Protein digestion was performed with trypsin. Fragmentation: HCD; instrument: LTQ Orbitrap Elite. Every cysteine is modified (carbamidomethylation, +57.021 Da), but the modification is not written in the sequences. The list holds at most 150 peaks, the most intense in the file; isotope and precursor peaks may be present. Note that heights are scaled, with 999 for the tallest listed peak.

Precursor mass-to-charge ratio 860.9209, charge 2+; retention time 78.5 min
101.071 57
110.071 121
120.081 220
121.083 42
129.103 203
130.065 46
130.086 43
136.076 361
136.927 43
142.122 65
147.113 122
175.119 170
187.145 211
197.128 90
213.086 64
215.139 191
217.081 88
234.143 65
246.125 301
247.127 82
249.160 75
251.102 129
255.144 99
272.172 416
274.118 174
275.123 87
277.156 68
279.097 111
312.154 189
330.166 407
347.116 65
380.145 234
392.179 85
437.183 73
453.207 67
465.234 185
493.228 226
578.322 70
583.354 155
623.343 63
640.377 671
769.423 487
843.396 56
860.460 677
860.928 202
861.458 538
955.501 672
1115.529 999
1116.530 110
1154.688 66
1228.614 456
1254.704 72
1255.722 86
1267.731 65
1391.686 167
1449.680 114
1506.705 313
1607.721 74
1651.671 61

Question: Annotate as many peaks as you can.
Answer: imm. Y (136.076) | y1 (175.119) | a2 (187.145) | b2-H2O (197.128) | b2 (215.139) | TD internal (217.081) | YL-CO internal (249.160) | DY-CO internal (251.102) | y2-NH3 (255.144) | y2 (272.172) | YL internal (277.156) | DY internal (279.097) | b3-H2O (312.154) | b3 (330.166) | CW internal (347.116) | TDY internal (380.145) | DYL internal (392.179) | YLC internal (437.183) | a4 (465.234) | b4 (493.228) | y5 (583.354) | y6 (640.377) | y7 (769.423) | y8 (955.501) | y9 (1115.529) | y9 isotope (1116.530) | y10 (1228.614) | y11 (1391.686) | b12 (1449.680) | y12 (1506.705)

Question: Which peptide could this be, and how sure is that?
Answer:
1. ITDYLCWEGPTIPR	99%

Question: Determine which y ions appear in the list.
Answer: y1, y2, y5, y6, y7, y8, y9, y10, y11 and y12.